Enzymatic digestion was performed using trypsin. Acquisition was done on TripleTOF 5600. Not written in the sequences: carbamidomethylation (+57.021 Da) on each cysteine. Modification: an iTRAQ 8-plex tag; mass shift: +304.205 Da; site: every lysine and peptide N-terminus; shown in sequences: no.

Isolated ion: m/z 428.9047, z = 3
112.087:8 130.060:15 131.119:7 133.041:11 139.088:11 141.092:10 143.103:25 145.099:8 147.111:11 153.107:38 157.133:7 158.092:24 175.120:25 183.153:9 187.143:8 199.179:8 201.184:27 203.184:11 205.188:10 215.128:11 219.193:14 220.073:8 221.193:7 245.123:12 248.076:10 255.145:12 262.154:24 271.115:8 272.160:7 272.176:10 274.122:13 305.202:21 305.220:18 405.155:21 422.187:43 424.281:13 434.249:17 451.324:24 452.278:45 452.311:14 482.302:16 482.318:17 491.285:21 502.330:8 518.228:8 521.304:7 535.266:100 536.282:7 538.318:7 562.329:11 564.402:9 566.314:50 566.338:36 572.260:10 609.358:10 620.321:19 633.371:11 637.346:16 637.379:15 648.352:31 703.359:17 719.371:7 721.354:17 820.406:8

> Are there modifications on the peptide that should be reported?
No, there is none to report.

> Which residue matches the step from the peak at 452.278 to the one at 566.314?
The gap equals 114.036 and corresponds to asparagine (N), which has a residue mass of 114.043.

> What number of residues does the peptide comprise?
8 residues long.

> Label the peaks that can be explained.
175.120: y1 +R; 262.154: y2 +S; 422.187: y3 +C; 535.266: y4 +L; 648.352: y5 +I; 452.278: b1 +F; 566.314: b2 +N; 158.092: y1-NH3; 245.123: y2-NH3; 405.155: y3-NH3; 424.281: a1; 609.358: a3; 112.087: immonium R-NH3

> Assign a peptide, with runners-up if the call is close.
FNAILCSR [99%]

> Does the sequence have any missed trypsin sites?
No.

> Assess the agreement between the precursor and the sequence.
The mass error is -3.1 ppm, as the calculated m/z is 428.9060.

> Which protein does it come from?
Annexin (ANXA11, A0ABI7Z3U0), residues 403 to 410.

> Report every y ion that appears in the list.
y1, y2, y3, y4 and y5.